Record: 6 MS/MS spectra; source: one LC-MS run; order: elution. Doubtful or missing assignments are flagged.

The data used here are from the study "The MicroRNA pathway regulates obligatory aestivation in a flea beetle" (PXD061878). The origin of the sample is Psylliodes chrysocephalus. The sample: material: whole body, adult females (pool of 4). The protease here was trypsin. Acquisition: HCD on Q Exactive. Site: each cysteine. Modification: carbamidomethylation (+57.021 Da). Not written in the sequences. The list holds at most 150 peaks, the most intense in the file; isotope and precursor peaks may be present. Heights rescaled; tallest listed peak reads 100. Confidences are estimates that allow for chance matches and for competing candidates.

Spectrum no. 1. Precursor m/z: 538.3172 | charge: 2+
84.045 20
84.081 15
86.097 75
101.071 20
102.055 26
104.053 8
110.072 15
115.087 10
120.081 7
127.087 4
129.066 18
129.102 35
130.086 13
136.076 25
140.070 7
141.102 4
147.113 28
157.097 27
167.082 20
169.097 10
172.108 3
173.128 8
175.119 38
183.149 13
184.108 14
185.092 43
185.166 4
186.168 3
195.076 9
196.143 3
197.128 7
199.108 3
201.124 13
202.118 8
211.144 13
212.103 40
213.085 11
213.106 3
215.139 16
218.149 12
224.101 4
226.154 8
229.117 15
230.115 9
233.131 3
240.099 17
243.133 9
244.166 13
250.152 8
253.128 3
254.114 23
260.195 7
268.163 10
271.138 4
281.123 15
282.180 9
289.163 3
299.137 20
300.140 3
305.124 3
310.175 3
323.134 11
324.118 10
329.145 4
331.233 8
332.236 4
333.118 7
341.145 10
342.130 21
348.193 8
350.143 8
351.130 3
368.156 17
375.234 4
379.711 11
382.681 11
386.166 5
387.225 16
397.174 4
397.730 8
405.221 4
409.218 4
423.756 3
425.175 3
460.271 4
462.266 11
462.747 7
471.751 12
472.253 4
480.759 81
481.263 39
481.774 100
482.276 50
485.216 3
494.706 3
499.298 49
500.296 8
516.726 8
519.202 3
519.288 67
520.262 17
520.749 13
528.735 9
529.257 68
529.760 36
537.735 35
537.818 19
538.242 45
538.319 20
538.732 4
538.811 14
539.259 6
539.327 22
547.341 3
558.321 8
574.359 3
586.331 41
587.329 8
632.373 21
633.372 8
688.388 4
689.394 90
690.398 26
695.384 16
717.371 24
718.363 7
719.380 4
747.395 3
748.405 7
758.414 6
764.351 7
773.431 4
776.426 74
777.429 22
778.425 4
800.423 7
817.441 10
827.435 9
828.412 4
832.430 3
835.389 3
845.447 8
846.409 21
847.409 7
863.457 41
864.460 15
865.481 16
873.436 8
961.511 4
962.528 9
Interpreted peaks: 147.113: y1 +K, 244.166: y2 +P, 558.321: y5 +ISN, 695.384: y6 +H, 348.193: y6++, 397.730: y7++ +V, 865.481: y8 +A, 962.528: y9 +P, 481.774: y9++, 211.144: b2 +IP, 282.180: b3 +A, 129.102: y1-H2O, 130.086: y1-NH3, 226.154: y2-H2O, 776.426: y7-H2O, 500.296: b5-H2O, 183.149: a2, 538.319: precursor++, 268.163: internal PAV, 405.221: internal PAVH, 84.081: imm K-NH3, 86.097: imm L/I, 110.072: imm H, 482.276: y9++ M+1, 777.429: y7-H2O M+1, 778.425: y7-H2O M+2
Candidate: IPAVHISNPK
Estimated confidence: 95%
Elemental formula: C49H82N14O13
Bond coverage: 7 of 9
Taxon: Psylliodes chrysocephalus
Probable second peptide in the scan: GGPSSGLGSSLR, charge 2, m/z 537.78; its peaks: 175.119: y1, 212.103: b3, 299.137: b4, 375.234: y3, 386.166: b5, 462.266: y4, 519.288: y5, 632.373: y6, 689.394: y7, 863.457: y9

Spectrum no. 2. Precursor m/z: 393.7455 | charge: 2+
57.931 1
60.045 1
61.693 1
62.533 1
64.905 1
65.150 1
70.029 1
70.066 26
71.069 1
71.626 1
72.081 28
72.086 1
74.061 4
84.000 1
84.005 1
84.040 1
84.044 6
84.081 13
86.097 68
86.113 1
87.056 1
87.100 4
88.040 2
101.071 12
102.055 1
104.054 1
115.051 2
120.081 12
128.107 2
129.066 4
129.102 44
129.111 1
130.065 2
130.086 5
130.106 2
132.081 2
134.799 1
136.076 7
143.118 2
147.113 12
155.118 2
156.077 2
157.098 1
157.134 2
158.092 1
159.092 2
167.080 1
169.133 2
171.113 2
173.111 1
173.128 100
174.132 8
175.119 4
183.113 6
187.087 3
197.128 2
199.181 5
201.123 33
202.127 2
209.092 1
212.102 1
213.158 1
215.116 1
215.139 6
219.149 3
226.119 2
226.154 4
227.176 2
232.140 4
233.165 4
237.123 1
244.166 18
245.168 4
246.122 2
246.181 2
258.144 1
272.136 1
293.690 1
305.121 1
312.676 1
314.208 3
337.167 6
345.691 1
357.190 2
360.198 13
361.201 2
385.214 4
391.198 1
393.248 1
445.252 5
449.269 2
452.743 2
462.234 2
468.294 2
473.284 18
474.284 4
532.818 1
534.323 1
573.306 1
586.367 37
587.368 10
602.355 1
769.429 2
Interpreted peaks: 175.119: y1 +R, 232.140: y2 +G, 360.198: y3 +Q, 473.284: y4 +L, 586.367: y5 +L, 293.690: y5++, 201.123: b2 +TV, 314.208: b3 +L, 158.092: y1-NH3, 215.116: y2-NH3, 183.113: b2-H2O, 74.061: a1, 173.128: a2, 199.181: internal LL-CO, 213.158: internal VL, 227.176: internal LL, 72.081: imm V, 84.044: imm Q-NH3, 86.097: imm L/I, 101.071: imm Q, 87.100: imm L/I M+1, 174.132: a2 M+1, 202.127: b2 M+1, 361.201: y3 M+1, 474.284: y4 M+1, 587.368: y5 M+1
Candidate: TVLLQGR
Estimated confidence: 60%
Other possibilities: anything else [40%]

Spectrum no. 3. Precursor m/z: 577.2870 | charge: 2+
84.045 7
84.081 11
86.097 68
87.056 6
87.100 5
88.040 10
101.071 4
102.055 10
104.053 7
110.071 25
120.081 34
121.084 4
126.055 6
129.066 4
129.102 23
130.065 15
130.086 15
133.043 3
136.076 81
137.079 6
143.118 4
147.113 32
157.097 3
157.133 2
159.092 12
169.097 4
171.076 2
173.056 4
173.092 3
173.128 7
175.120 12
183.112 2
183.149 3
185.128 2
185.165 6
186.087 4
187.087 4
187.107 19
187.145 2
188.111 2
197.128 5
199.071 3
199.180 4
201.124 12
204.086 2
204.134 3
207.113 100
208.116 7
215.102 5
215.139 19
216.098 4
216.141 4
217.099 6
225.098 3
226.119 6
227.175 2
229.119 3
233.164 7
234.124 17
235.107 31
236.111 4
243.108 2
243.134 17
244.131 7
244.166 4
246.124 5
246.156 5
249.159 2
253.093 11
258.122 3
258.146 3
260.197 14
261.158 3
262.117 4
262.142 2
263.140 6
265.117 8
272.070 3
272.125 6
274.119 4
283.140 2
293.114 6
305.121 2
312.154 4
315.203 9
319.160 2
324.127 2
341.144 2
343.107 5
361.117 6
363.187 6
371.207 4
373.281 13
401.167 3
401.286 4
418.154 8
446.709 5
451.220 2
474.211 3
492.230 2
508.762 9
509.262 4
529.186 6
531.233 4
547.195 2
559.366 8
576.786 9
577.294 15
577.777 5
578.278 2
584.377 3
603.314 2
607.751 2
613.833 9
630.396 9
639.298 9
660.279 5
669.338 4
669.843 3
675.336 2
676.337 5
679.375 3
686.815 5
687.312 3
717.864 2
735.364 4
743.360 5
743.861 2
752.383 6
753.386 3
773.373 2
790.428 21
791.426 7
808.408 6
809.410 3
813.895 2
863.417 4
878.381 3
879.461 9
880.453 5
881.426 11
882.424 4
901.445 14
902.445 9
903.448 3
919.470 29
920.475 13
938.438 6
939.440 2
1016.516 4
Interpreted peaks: 147.113: y1 +K, 260.197: y2 +L, 373.281: y3 +L, 559.366: y4 +W, 630.396: y5 +A, 790.428: y6 +C, 919.470: y7 +E, 235.107: b2 +AY, 129.102: y1-H2O, 130.086: y1-NH3, 217.099: b2-H2O, 207.113: a2, 199.180: internal LL-CO, 227.175: internal LL, 258.122: internal AW, 265.117: internal YE-CO, 293.114: internal YE, 343.107: internal ECA-H2O, 361.117: internal ECA, 371.207: internal AWL, 418.154: internal CAW, 547.195: internal ECAW, 84.045: imm E-H2O, 84.081: imm K-NH3, 86.097: imm L/I, 102.055: imm E, 133.043: imm C(cam), 136.076: imm Y, 159.092: imm W, 87.100: imm L/I M+1, 137.079: imm Y M+1, 208.116: a2 M+1, 236.111: b2 M+1, 791.426: y6 M+1, 920.475: y7 M+1
Candidate: AYECAWLLK
Estimated confidence: 98%
Elemental formula: C54H80N12O14S
Bond coverage: 7 of 8
Taxon: Psylliodes chrysocephalus
Probable second peptide in the scan: DGVELFETDK, charge 2, m/z 576.78; its peaks: 173.056: b2, 272.125: b3, 363.187: y3, 401.167: b4, 492.230: y4, 639.298: y5, 752.383: y6, 881.426: y7

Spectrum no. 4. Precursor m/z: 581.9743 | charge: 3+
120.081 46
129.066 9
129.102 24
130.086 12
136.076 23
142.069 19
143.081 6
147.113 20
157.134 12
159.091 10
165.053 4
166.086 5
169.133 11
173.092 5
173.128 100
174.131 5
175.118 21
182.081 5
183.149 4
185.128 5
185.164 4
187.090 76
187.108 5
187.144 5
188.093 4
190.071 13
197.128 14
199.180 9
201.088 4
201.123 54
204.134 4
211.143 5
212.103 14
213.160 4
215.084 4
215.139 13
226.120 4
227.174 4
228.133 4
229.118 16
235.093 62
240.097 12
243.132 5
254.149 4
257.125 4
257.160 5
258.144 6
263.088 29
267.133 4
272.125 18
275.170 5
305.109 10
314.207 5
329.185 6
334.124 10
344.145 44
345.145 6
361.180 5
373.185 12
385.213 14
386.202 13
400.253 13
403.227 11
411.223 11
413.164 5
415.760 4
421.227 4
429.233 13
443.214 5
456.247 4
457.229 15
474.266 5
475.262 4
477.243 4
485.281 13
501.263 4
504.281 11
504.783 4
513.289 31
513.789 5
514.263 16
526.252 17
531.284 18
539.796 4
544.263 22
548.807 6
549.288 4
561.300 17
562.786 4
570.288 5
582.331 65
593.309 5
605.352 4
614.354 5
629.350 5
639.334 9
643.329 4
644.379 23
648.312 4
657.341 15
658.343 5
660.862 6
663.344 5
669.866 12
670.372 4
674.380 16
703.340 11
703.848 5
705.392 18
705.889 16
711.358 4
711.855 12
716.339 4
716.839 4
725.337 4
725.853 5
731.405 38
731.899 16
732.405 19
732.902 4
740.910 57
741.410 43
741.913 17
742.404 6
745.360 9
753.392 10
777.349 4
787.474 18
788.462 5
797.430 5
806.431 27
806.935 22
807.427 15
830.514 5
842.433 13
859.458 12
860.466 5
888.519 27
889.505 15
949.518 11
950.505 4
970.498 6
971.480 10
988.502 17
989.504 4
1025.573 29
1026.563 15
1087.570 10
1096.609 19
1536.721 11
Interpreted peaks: 147.113: y1 +K, 275.170: y2 +Q, 403.227: y3 +Q, 531.284: y4 +Q, 644.379: y5 +L, 731.405: y6 +S, 859.458: y7 +Q, 988.502: y8 +E, 1087.570: y9 +V, 201.123: b2 +SL, 314.207: b3 +I, 429.233: b4 +D, 544.263: b5 +D, 657.341: b6 +I, 129.102: y1-H2O, 130.086: y1-NH3, 257.160: y2-H2O, 258.144: y2-NH3, 386.202: y3-NH3, 514.263: y4-NH3, 842.433: y7-NH3, 421.227: y7-H2O++, 970.498: y8-H2O, 971.480: y8-NH3, 411.223: b4-H2O, 526.252: b5-H2O, 639.334: b6-H2O, 173.128: a2, 629.350: a6, 344.145: internal IDD, 443.214: internal DDIV, 457.229: internal LIDD, 174.131: a2 M+1, 345.145: internal IDD M+1, 658.343: b6 M+1, 732.405: y6 M+1, 860.466: y7 M+1, 989.504: y8 M+1
Candidate: SLIDDIVEQSLQQQK
Estimated confidence: 99%
Elemental formula: C74H126N20O28
Bond coverage: 13 of 14
Taxon: Psylliodes chrysocephalus
Probable second peptide in the scan: IGGVNEILPVYLMAQK, charge 3, m/z 582.33; its peaks: 228.133: b3, 570.288: b6, 753.392: y6, 949.518: y8

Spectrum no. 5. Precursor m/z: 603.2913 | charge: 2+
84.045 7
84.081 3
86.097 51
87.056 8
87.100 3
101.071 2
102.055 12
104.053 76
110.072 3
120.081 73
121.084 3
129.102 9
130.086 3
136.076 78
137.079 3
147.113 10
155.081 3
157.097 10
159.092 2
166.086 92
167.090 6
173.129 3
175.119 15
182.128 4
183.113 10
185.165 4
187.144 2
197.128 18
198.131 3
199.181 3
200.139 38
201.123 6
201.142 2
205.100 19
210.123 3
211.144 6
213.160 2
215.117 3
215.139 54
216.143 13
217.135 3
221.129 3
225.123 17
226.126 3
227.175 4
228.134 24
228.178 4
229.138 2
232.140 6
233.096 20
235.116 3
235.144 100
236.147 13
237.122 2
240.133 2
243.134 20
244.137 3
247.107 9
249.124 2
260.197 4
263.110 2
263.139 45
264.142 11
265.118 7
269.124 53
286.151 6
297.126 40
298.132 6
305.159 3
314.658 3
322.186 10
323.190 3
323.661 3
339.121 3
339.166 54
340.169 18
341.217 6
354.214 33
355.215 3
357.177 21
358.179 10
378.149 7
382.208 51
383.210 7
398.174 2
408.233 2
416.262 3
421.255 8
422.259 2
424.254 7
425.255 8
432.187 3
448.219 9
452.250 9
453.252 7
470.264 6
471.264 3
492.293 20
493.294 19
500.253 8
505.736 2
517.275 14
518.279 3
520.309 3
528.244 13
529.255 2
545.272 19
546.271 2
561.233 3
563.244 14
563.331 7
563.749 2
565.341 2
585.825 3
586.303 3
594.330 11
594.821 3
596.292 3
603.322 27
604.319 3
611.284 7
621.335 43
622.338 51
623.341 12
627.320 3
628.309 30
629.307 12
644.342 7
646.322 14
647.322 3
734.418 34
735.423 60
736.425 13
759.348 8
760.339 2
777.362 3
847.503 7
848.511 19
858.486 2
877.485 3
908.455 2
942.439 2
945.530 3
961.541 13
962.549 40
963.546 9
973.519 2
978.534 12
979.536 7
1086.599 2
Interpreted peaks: none made
Candidate: not identified

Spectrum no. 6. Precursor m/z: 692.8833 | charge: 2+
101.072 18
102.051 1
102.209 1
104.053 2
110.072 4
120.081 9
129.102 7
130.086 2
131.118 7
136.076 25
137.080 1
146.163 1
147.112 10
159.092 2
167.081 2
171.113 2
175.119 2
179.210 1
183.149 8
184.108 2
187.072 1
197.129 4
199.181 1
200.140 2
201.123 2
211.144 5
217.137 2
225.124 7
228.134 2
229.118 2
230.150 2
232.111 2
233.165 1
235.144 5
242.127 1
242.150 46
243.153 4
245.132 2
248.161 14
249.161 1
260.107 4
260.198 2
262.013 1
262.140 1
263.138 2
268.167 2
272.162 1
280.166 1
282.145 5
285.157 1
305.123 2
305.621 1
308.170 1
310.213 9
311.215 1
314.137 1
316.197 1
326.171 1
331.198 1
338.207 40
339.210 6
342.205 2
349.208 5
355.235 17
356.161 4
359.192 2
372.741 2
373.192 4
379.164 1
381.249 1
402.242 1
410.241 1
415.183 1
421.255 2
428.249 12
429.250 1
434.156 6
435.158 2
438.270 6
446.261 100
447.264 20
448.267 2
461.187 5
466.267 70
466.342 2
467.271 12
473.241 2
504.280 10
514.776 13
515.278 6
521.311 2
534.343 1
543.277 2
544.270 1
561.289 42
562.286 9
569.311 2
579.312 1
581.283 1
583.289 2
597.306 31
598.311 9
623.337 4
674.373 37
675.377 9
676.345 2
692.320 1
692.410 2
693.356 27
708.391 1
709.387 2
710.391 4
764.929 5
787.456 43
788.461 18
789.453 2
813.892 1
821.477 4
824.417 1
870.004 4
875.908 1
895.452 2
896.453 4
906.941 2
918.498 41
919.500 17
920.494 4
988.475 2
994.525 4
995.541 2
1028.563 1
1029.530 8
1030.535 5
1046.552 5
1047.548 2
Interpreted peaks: none made
Candidate: no reliable match